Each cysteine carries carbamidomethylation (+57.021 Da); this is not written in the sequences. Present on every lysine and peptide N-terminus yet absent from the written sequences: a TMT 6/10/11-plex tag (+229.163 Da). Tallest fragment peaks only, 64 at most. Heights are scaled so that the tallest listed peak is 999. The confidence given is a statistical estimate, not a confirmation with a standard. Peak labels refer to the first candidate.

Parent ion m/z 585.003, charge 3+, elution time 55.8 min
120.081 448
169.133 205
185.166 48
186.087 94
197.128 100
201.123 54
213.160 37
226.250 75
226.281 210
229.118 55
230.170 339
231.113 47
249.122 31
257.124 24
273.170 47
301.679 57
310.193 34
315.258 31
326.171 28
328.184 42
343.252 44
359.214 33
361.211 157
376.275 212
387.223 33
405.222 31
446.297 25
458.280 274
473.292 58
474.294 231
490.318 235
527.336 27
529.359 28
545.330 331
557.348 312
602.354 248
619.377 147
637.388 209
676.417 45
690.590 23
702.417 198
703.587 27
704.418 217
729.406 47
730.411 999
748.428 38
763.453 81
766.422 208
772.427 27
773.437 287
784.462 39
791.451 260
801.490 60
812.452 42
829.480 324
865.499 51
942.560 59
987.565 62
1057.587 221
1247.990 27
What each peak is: immonium F at 120.081; whole tag at 230.170; a1 at 315.258; int PVE at 326.171; b1 at 343.252; y1 at 376.275; b2 at 458.280; y2-NH3 at 473.292; y2 at 490.318; a3 at 529.359; b3 at 557.348; y3-H2O at 619.377; y3 at 637.388; a4 at 676.417; b4 at 704.418; y4-H2O at 748.428; a5 at 763.453; y4 at 766.422; b5-H2O at 773.437; b5 at 791.451; y5 at 865.499; b7 at 987.565
Rank 1: IDVFSPVEFNK, probability 99%
Modifications: only the fixed ones | Formula: C77[13C]8H131N15[15N]2O22 | Calculated mass: 1751.9864 Da | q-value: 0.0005 | Protein: Vacuolar protein sorting-associated protein 51 homolog (VPS51, Q9UID3) | Residues: 686-696 | Observed mass: 1751.987 Da

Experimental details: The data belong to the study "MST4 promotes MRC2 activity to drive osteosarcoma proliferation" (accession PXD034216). In terms of species, the sample is from Homo sapiens. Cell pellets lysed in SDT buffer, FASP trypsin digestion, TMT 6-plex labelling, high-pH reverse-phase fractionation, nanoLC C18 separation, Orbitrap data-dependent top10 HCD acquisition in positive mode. Conditions of this sample: strain: SaOS-2; material: osteosarcoma cells; tmt mix: MST4 overexpression and empty vector control, three replicates each. Protease: trypsin. Instrument and fragmentation method: Orbitrap Fusion, HCD.